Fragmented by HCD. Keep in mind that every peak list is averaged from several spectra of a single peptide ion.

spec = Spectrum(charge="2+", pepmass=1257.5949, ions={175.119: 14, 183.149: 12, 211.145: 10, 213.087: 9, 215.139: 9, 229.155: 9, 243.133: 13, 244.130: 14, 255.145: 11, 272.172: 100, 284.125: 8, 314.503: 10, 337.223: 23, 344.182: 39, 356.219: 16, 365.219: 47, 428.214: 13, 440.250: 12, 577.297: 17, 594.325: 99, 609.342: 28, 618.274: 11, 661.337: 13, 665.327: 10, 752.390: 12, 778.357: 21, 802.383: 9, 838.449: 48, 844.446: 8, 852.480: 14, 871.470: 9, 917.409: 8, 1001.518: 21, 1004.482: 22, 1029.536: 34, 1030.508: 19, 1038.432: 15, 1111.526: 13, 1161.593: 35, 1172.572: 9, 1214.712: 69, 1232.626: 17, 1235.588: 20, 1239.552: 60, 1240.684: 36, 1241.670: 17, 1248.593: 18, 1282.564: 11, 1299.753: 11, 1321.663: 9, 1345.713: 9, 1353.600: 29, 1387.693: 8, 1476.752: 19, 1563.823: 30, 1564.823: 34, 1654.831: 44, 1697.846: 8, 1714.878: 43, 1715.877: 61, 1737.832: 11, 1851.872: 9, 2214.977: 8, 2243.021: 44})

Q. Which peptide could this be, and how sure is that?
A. MVFERDMEMLAPGYTQTLEPR
How sure: 0.99
Competing matches: none in contention

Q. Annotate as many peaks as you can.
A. 175.119: y1, 255.145: y2-NH3, 272.172: y2, 344.182: int(TLE), 778.357: b6, 844.446: y7, 1004.482: y17(2+), 1038.432: b8, 1161.593: y10, 1232.626: y11, 1248.593: precursor-H2O(2+), 1282.564: b10, 1345.713: y12, 1353.600: b11, 1476.752: y13, 1851.872: y16, 2243.021: b19